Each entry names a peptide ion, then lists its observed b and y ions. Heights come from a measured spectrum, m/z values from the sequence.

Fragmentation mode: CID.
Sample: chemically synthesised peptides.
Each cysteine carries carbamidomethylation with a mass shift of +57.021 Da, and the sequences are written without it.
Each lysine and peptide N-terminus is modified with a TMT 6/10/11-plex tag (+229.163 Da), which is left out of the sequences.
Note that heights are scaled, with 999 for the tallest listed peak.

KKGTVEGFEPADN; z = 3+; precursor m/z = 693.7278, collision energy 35
416.178 90 y4
587.428 120 b1
601.415 20 b5(2+)
665.937 60 b6(2+)
767.982 70 b8(2+)
832.503 999 b9(2+)
916.548 120 b11(2+)
974.061 100 b12(2+)

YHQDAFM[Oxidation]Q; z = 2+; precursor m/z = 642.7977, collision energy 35
294.112 90 y2
387.193 10 b4(2+)
393.234 20 b1
422.711 80 b5(2+)
441.180 70 y3
496.245 110 b6(2+)
512.217 40 y4
530.292 100 b2
569.763 999 b7(2+)
627.244 30 y5
658.351 50 b3
755.303 20 y6
773.378 70 b4
844.415 140 b5
892.362 10 y7
991.484 220 b6
1138.519 30 b7

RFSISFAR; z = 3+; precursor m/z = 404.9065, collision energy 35
175.119 250 y1
193.639 160 b1(2+)
197.116 10 y3(2+)
240.632 20 y4(2+)
246.156 140 y2
267.173 80 b2(2+)
297.174 40 y5(2+)
310.690 120 b3(2+)
367.232 50 b4(2+)
386.271 50 b1
393.224 300 y3
410.748 170 b5(2+)
480.257 999 y4
484.282 729 b6(2+)
519.800 999 b7(2+)
533.340 10 b2
593.341 160 y5
620.372 10 b3
680.373 80 y6
733.456 10 b4
820.488 40 b5
827.441 50 y7
967.556 30 b6

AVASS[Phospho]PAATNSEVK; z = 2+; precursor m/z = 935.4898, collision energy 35
301.207 70 b1
376.276 180 y1
400.276 170 b2
471.313 180 b3
475.344 100 y2
489.277 20 y7(2+)
558.345 60 b4
573.322 10 y9(2+)
604.387 40 y3
656.821 10 y10(2+)
691.419 80 y4
700.337 10 y11(2+)
725.343 20 b5
735.856 30 y12(2+)
785.390 20 y13(2+)
805.462 90 y5
822.396 30 b6
893.433 130 b7
906.509 210 y6
964.470 70 b8
977.547 140 y7
1048.584 40 y8
1065.518 10 b9
1145.636 999 y9
1179.561 30 b10
1266.593 20 b11
1312.635 20 y10
1395.635 30 b12
1399.667 30 y11
1470.704 40 y12
1494.704 50 b13
1569.772 20 y13

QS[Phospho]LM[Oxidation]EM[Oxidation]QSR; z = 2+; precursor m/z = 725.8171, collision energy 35
262.151 80 y2
358.229 330 b1
390.210 170 y3
463.707 30 y7(2+)
525.227 270 b2
537.245 539 y4
638.311 170 b3
666.288 360 y5
785.347 220 b4
813.323 390 y6
914.389 480 b5
926.407 999 y7
1061.425 120 b6
1093.405 170 y8
1189.483 90 b7
1276.515 20 b8

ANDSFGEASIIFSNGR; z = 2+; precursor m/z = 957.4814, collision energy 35
301.207 50 b1
346.183 10 y3
415.250 110 b2
433.215 70 y4
530.277 999 b3
580.284 160 y5
617.309 150 b4
693.368 210 y6
764.378 180 b5
806.452 60 y7
807.381 20 y15(2+)
821.399 160 b6
893.484 140 y8
950.442 40 b7
964.521 220 y9
1021.479 110 b8
1093.564 60 y10
1108.511 160 b9
1150.585 210 y11
1221.595 180 b10
1297.654 110 y12
1334.679 200 b11
1384.686 959 y13
1481.747 100 b12
1499.713 50 y14
1568.779 20 b13
1613.755 90 y15
1682.822 20 b14
1739.844 40 b15

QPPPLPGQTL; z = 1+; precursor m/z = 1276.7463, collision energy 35
515.282 150 y5
725.419 90 y7
762.471 120 b5
822.472 180 y8
919.525 999 y9
1044.604 30 b8
1145.652 40 b9

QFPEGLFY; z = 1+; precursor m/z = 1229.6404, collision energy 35
358.229 110 b1
499.255 20 y4
505.297 480 b2
602.350 20 b3
725.350 140 y6
731.393 330 b4
788.414 340 b5
872.419 270 y7
901.498 879 b6
1048.567 999 b7

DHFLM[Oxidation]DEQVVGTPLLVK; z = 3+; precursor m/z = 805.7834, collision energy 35
376.276 120 y1
399.786 40 y5(2+)
450.310 10 y6(2+)
475.344 180 y2
482.256 20 b2
502.739 40 b6(2+)
528.355 20 y8(2+)
567.260 50 b7(2+)
588.428 90 y3
629.324 10 b3
631.290 440 b8(2+)
680.824 999 b9(2+)
701.512 40 y4
730.358 769 b10(2+)
742.409 10 b4
758.869 250 b11(2+)
798.565 400 y5
857.919 10 b13(2+)
889.444 10 b5
899.613 70 y6
914.461 70 b14(2+)
956.634 240 y7
971.003 190 b15(2+)
1004.471 20 b6
1020.537 140 b16(2+)
1055.703 80 y8
1133.513 20 b7
1154.771 10 y9
1261.572 10 b8
1360.641 20 b9
1459.709 20 b10
1617.778 20 b12